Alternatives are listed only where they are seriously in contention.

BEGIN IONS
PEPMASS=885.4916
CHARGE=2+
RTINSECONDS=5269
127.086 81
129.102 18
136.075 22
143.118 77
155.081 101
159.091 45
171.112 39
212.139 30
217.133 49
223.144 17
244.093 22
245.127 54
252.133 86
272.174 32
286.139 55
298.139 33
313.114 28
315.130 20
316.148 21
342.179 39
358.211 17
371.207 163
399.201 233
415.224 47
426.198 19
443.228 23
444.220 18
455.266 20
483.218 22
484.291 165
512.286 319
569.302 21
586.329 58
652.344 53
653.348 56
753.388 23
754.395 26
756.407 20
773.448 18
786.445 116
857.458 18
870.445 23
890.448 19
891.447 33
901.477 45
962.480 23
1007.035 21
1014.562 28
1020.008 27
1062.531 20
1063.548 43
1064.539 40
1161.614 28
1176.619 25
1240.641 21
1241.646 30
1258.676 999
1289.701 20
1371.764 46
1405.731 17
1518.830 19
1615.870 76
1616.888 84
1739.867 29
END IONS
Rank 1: GPPFIPFIDSLPSLNR
Est. probability: 90%
Modified residues: none
Chemical formula: C84H128N20O22
Theoretical neutral mass: 1768.9512 Da
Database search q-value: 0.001
Measured neutral mass: 1768.969 Da
Order not shown by the fragments: G1-P2, S10-L11, P12-R16
Labelled peaks:
127.086	a2
155.081	b2
217.133	internal PF-CO
245.127	internal PF
252.133	b3
298.139	internal IDS-H2O
316.148	internal IDS
342.179	internal PPF
358.211	internal PFI
371.207	a4
399.201	b4
455.266	internal PPFI
484.291	a5
512.286	b5
569.302	y5-NH3
586.329	y5
756.407	b7
786.445	y7
901.477	y8
1014.562	y9
1161.614	y10
1241.646	y11-NH3
1258.676	y11
1371.764	y12
1518.830	y13
1615.870	y14

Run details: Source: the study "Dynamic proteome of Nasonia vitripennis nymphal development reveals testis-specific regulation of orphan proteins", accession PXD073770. The sample under study is from Nasonia vitripennis. The digestion used trypsin. Data acquired on Q Exactive HF.